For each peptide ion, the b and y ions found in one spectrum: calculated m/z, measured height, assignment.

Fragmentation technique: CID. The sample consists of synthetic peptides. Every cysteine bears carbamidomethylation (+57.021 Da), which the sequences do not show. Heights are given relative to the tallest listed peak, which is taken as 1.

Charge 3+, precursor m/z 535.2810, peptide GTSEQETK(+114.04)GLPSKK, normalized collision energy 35
159.076/0.04 <b2>
315.203/0.01 <y6++>
362.240/0.01 <y3>
375.151/0.02 <b4>
436.272/0.04 <y7++>
486.795/0.18 <y8++>
488.223/0.02 <b8++>
503.210/0.07 <b5>
516.733/0.07 <b9++>
551.317/0.19 <y9++>
572.377/0.03 <y5>
573.275/0.04 <b10++>
615.346/0.49 <y10++>
629.398/0.18 <y6>
632.252/0.02 <b6>
723.383/1.00 <y12++>
729.365/0.02 <b13++>
733.300/0.01 <b7>
1145.543/0.01 <b10>

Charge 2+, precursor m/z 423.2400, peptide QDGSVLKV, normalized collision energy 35
229.670/0.03 <y4++>
244.093/0.17 <b2>
246.181/1.00 <y2>
301.114/0.06 <b3>
359.265/1.00 <y3>
364.701/0.51 <b7++>
388.146/0.11 <b4>
458.334/0.51 <y4>
487.215/0.04 <b5>
545.366/0.09 <y5>
600.299/0.29 <b6>
602.387/0.46 <y6>
717.414/0.06 <y7>
728.394/0.32 <b7>

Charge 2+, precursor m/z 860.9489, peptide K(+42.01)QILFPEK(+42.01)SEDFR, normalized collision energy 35
299.171/0.08 <b2>
322.187/0.04 <y2>
412.255/0.15 <b3>
437.214/0.01 <y3>
525.340/0.10 <b4>
566.257/0.01 <y4>
653.289/0.06 <y5>
655.325/0.06 <y10++>
672.408/0.28 <b5>
823.394/0.04 <y6>
898.503/0.01 <b7>
952.437/0.02 <y7>
1049.490/1.00 <y8>
1068.609/0.04 <b8>
1155.641/0.01 <b9>
1196.558/0.43 <y9>
1284.683/0.01 <b10>
1309.642/0.22 <y10>
1399.710/0.04 <b11>
1422.726/0.13 <y11>